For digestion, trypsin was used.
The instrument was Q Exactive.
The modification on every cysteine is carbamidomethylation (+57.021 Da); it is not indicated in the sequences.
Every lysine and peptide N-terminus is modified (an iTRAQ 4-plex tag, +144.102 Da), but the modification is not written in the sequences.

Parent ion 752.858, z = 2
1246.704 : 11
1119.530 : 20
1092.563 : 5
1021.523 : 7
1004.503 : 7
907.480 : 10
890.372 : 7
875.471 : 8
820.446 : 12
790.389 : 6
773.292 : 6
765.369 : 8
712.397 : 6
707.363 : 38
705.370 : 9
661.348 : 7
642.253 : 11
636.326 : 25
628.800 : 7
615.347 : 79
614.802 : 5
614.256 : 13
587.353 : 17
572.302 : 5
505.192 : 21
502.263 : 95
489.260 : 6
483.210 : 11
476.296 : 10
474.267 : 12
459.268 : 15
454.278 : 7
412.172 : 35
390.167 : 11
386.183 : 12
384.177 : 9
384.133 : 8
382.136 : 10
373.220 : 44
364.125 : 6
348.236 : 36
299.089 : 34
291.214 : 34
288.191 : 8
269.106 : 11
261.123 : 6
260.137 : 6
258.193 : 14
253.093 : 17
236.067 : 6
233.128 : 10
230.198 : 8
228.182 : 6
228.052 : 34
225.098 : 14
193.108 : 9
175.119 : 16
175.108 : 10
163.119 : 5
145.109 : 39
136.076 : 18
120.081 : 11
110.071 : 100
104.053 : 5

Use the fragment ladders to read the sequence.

Precursor (2+) at m/z 752.858: neutral mass 1503.701 Da.

b fragments, read from the N-terminus, starting with one proton (1.007):
b1 258.193: +257.186 = L/I with the terminal +144.10
b2 373.220: +115.027 = D
b3 502.263: +129.043 = E
b4 615.347: +113.084 = L/I
b5 712.397: +97.050 = P
b6 875.471: +163.074 = Y
b7 1004.503: +129.032 = E
b8 1119.530: +115.027 = D
(MH+ - H2O) less the final b ion: 367.17 = a gap that this step does not resolve

Partial sequence: LDELPYED[gap 367.17]. Read L as L or I.

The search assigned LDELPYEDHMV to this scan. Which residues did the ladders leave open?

- HMV: calculated 367.168, observed 367.17
The peptide's calculated mass is 1503.704 Da.

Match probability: 99%
Peak assignments: y(3)+ (386.183) | y(7)+ (890.372) | b(1)+ (258.193) | b(2)+ (373.220) | b(3)+ (502.263) | b(4)+ (615.347) | b(5)+ (712.397) | b(6)+ (875.471) | b(7)+ (1004.503) | b(8)+ (1119.530) | b(9)++ (628.800) | a(1)+ (230.198) | a(3)+ (474.267) | a(4)+ (587.353) | int DH-CO (225.098) | int PY-CO (233.128) | int DH (253.093) | int PY (261.123) | int HM (269.106) | int EDH-H2O (364.125) | int EDH (382.136) | int DHM (384.133) | int PYE (390.167) | int PYED (505.192) | int PYEDH (642.253) | int PYEDHM (773.292) | Imm-M (104.053) | Imm-H (110.071) | Imm-Y (136.076) | cleaved tag (145.109)